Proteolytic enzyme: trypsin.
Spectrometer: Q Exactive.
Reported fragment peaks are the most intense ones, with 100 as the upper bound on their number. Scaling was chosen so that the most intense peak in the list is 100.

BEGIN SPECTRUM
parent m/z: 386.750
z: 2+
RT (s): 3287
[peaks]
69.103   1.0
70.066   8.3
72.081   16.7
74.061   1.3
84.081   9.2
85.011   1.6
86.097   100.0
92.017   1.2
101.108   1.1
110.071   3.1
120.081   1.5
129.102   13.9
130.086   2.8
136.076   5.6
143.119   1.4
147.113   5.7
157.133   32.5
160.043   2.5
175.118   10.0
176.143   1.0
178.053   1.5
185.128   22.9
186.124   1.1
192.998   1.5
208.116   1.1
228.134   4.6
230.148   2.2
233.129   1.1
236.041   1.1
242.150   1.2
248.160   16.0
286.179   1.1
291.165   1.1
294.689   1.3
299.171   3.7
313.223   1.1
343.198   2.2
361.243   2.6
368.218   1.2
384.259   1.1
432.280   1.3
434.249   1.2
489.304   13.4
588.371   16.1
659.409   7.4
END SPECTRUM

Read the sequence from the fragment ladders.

From precursor m/z 386.750 and charge 2+, the neutral mass comes to 771.485 Da.

With water plus a proton (19.018) as the starting point, the y ladder from the C-terminus reads:
y1 147.113: +128.095 = K
y2 248.160: +101.047 = T
y3 361.243: +113.083 = L/I
y4 432.280: +71.037 = A
y5 489.304: +57.024 = G
y6 588.371: +99.067 = V
y7 659.409: +71.038 = A
Subtract the last y ion from the whole peptide (MH+): 113.08 = L/I

Peptide match LAVGAITK; calc. mass 771.485 Da. The mass differences alone cannot distinguish L from I.

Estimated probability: 99%
Ion assignments: 147.113 is y(1) +K | 248.160 is y(2) +T | 361.243 is y(3) +I | 432.280 is y(4) +A | 489.304 is y(5) +G | 588.371 is y(6) +V | 294.689 is y(6)++ | 659.409 is y(7) +A | 185.128 is b(2) +LA | 129.102 is y(1)-H2O | 130.086 is y(1)-NH3 | 230.148 is y(2)-H2O | 286.179 is y(6)-NH3++ | 157.133 is a(2) | 228.134 is AVG internal | 242.150 is GAI internal | 299.171 is AVGA internal | 343.198 is GAIT internal | 72.081 is immonium V | 74.061 is immonium T | 84.081 is immonium K-NH3 | 86.097 is immonium L/I | 101.108 is immonium K